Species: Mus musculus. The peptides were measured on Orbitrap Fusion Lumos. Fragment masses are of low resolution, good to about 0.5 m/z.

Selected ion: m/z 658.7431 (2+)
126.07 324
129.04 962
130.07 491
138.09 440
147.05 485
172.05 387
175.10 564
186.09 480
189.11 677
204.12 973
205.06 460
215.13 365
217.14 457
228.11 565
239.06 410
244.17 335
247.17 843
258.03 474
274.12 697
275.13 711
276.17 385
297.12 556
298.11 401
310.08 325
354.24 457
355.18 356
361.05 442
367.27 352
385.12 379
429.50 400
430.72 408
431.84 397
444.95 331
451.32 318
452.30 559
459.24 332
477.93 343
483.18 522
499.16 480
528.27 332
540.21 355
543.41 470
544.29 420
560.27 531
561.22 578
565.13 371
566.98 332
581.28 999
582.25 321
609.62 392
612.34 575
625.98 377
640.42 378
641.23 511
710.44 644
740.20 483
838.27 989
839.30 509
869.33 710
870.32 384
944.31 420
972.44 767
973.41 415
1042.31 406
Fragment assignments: y2 +LD at 247.17, b2 +RA at 228.11, b4 +S[Phospho]G at 452.30, b5 +E at 581.28, b6 +E at 710.44, b7 +Q at 838.27, b3-H3PO4 at 297.12, b4-H3PO4 at 354.24, b5-H3PO4 at 483.18, b6-H3PO4 at 612.34, b8-H3PO4 at 869.33, b9-H3PO4 at 972.44, b10-H3PO4++ at 543.41, a1 at 129.04, a3 at 367.27, prec-H3PO4++ at 609.62, b5 isotope at 582.25, b7 isotope at 839.30, b8-H3PO4 isotope at 870.32, b9-H3PO4 isotope at 973.41
Candidate peptides:
1. RAS[Phospho]GEEQECLD (99%)
Molecular formula: C47H78N15O25PS
Calculated monoisotopic mass: 1315.4752 Da
Intensity explained: 38%
Organism: Mus musculus
Precursor neutral mass: 1315.472 Da
Order not fixed by the main ion series: R1-A2, S3-G4, E8-C9, L10-D11